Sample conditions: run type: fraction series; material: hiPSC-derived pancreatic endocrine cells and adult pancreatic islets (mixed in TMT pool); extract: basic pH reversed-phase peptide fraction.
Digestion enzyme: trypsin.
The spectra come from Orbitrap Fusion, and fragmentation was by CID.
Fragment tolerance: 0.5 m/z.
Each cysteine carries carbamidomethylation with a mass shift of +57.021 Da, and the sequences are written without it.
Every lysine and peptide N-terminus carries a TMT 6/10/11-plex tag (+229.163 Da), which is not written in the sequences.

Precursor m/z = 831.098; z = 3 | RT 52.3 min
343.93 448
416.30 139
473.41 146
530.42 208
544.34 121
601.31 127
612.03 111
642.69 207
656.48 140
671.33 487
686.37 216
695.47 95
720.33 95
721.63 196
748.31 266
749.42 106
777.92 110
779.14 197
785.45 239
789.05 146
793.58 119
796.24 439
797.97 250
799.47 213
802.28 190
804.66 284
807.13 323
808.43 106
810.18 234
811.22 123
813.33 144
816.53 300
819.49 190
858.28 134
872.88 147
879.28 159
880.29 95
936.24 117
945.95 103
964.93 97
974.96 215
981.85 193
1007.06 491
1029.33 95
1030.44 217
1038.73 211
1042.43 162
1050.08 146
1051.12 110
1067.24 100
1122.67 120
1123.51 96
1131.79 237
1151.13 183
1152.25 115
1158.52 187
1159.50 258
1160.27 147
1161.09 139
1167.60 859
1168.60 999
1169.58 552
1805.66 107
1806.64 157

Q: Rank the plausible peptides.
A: GEQGFMGNTGPTGAVGDRGPK
Certainty: 0.99
Competing matches: none found

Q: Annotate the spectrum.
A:
  473.41 y2
  530.42 y3
  686.37 y4
  343.93 y4++
  858.28 y6
  642.69 y11++
  671.33 y12++
  721.63 y13++
  807.13 y15++
  872.88 y16++
  945.95 y17++
  974.96 y18++
  1038.73 y19++
  416.30 b2
  544.34 b3
  601.31 b4
  748.31 b5
  879.28 b6
  936.24 b7
  1805.66 b17
  981.85 b18++
  797.97 y15-H2O++
  808.43 b15-H2O++
  720.33 a5
  749.42 b5 iso1
  880.29 b6 iso1

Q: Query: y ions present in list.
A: y2, y3, y4, y6, y11, y12, y13, y15, y16, y17, y18 and y19.